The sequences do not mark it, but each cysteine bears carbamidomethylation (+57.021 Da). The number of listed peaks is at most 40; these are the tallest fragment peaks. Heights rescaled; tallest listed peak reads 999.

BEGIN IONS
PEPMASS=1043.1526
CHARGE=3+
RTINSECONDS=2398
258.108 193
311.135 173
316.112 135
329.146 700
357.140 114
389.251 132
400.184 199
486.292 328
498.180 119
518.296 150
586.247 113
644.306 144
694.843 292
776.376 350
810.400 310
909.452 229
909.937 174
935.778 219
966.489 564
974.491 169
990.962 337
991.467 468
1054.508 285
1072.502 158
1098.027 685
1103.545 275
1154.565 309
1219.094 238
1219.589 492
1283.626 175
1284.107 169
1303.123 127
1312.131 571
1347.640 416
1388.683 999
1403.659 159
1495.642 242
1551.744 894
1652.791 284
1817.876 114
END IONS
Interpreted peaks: no ion series assigned
Rank 1: no confident match
Observed mass: 3126.436 Da

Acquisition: Enzyme used for proteolysis: trypsin. Tandem mass spectra were obtained on Q Exactive HF by means of HCD fragmentation.